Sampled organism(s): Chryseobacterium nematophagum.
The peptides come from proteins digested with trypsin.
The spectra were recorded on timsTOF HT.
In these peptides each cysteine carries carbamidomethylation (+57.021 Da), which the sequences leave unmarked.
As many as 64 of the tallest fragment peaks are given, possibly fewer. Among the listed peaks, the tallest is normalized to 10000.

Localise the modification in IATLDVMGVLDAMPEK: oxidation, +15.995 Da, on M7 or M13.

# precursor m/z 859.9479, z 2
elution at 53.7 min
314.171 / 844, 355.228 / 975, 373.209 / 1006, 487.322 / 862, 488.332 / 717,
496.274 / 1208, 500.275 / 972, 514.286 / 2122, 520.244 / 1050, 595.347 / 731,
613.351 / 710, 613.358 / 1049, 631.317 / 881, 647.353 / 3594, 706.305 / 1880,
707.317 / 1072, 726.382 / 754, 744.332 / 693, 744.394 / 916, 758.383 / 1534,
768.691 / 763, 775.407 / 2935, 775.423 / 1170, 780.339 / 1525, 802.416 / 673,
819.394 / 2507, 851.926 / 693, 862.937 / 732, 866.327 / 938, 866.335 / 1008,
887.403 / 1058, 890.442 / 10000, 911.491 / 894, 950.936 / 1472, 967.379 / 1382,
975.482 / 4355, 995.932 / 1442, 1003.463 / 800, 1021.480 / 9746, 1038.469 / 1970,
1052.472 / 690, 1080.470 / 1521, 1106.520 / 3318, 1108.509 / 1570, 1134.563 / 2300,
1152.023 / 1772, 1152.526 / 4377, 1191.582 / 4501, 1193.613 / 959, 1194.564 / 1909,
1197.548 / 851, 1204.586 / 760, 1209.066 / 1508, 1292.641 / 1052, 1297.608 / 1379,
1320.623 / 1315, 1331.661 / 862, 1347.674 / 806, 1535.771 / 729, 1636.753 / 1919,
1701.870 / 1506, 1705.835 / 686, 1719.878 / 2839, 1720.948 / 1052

Looking at y6 at 706.305, y7 at 819.394 and y9 at 975.482, the match is with M13, not with M7. The peptide is IATLDVMGVLDAM[Oxidation]PEK, with the modification on M13.

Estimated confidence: 99%
Interpreted peaks: y3 373.21, b5-H2O 496.27, b5 514.29, y4 520.24, b6-H2O 595.35, b6 613.36, y6 706.31, b7-H2O 726.38, b7 744.39, y7 819.39, y9 975.48, y10 1106.52, y12 1320.62